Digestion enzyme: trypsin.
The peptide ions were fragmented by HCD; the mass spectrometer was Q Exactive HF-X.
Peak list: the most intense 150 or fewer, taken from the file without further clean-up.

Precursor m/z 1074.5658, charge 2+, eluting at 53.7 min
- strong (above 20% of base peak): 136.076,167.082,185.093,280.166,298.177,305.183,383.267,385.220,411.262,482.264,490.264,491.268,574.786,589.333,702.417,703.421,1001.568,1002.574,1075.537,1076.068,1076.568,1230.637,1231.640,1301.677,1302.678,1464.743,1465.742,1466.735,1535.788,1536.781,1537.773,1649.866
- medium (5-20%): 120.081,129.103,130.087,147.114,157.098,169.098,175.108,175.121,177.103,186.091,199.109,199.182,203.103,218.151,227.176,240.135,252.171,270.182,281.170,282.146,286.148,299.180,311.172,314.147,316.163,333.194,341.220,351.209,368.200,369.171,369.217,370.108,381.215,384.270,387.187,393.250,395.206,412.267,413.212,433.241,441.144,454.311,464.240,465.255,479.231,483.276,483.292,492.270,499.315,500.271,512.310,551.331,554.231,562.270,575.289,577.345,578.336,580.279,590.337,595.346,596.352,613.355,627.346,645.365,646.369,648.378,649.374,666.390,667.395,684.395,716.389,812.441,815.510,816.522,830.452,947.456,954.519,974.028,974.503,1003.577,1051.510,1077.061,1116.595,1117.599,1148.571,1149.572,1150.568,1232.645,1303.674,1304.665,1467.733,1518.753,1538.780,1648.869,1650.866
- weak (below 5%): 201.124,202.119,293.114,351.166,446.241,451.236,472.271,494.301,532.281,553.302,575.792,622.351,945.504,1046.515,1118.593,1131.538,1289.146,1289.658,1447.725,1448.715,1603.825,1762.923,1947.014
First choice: TTPSIIAYANDGEILVGQSAK
Probability: 99%
Competing matches: nothing close
Error: +2.8 ppm; Intensity explained: 53%; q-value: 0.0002; Order taken from the database: P3-S4, G12-E13
Assignments:
y1-H2O	129.103
y1-NH3	130.087
Imm-Y	136.076
y1	147.114
a2	175.108
b2-H2O	185.093
y2-NH3	201.124
b2	203.103
y2	218.151
internal-LVG	270.182
internal-PSI-H2O	280.166
internal-PSI-H2O isotope	281.170
b3-H2O	282.146
internal-PSI	298.177
internal-PSI isotope	299.180
y3	305.183
internal-ILVG	383.267
internal-ILVG isotope	384.270
b4	387.187
internal-PSII	411.262
internal-PSII isotope	412.267
y4	433.241
b5-H2O	482.264
y5	490.264
y5 isotope	491.268
y5 2nd isotope	492.270
b5	500.271
y6	589.333
y6 isotope	590.337
b6-H2O	595.346
b6-H2O isotope	596.352
b6	613.355
internal-PSIIAY	645.365
internal-PSIIAY isotope	646.369
b7-H2O	666.390
b7-H2O isotope	667.395
b7	684.395
y7	702.417
y7 isotope	703.421
y8	815.510
y10	1001.568
y10 isotope	1002.574
y10 2nd isotope	1003.577
y11	1116.595
y11 isotope	1117.599
y12	1230.637
y12 isotope	1231.640
y12 2nd isotope	1232.645
y13	1301.677
y13 isotope	1302.678
y13 2nd isotope	1303.674
y14-NH3	1447.725
y14	1464.743
y15-NH3	1518.753
y15	1535.788
y16	1648.869